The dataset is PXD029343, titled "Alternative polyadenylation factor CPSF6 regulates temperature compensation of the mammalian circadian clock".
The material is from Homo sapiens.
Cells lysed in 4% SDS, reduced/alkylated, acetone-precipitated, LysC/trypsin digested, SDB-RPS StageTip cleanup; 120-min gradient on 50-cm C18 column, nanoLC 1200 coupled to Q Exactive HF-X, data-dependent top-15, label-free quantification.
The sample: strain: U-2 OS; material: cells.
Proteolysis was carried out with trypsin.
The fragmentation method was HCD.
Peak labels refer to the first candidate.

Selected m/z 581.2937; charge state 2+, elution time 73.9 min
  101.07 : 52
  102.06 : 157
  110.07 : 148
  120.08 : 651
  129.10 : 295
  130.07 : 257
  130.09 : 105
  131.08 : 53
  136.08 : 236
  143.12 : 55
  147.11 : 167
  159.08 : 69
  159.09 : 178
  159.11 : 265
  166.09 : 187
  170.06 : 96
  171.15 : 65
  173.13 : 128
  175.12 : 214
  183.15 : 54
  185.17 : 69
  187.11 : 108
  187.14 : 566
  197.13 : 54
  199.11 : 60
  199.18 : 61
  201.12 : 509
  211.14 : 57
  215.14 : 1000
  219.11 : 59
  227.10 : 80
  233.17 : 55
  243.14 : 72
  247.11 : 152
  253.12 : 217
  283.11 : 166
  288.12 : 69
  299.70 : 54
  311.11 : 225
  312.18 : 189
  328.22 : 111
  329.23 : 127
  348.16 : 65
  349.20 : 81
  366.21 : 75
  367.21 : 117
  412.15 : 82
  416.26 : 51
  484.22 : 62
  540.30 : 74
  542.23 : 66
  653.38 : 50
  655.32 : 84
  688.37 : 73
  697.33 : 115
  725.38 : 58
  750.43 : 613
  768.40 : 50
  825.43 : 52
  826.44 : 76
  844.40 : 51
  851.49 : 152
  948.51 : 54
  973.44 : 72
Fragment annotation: 175.12 = y1 +R; 540.30 = y4 +FFA; 653.38 = y5 +L; 750.43 = y6 +P; 851.49 = y7 +T; 311.11 = b2 +M(ox)Y; 412.15 = b3 +T; 367.21 = y6-17^2; 247.11 = b2-64; 348.16 = b3-64; 283.11 = a2; 120.08 = imm F; 136.08 = imm Y
Possible peptides:
* M(ox)YTPLFFAR (prob. 0.99)
Modified residues: oxidation on M1
Elemental formula: C56H80N12O13S
Theoretical neutral mass: 1160.5689 Da
Explained intensity: 29%
Bonds covered: 5 of 8
Protein: F-box only protein 9 (FBXO9, Q9UK97)
Protein's organism: Homo sapiens
Neutral mass: 1160.573 Da
Residues the ladder does not order: M1-Y2, F6-A8